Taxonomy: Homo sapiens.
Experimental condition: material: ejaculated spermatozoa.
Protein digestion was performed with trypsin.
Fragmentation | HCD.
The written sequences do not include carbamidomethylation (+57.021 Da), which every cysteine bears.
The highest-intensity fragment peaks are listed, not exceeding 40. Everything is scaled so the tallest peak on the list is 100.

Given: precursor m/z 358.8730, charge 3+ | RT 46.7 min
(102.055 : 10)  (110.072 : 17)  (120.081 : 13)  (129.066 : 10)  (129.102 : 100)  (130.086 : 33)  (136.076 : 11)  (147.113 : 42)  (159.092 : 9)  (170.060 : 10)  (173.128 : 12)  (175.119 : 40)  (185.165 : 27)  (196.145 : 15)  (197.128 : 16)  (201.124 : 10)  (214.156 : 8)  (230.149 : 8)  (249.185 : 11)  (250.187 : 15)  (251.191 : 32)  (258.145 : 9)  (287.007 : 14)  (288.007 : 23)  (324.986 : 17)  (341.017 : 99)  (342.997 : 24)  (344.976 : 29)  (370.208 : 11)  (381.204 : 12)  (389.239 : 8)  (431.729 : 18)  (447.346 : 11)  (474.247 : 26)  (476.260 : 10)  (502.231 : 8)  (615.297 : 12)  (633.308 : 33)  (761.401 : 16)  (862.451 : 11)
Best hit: IVTKEDLEK - 99%
Modified residues: none
Molecular formula: C47H83N11O17
Theoretical neutral mass: 1073.5968 Da
Matched intensity: 39%
Organism: Homo sapiens
Measured neutral mass: 1073.597 Da
Residues the ladder does not order: I1-V2, E5-D6, L7-E8
Peak identities:
147.113,y1
389.239,y3
633.308,y5
761.401,y6
381.204,y6++
862.451,y7
431.729,y7++
129.102,y1-H2O
130.086,y1-NH3
258.145,y2-H2O
615.297,y5-H2O
185.165,a2
102.055,immonium E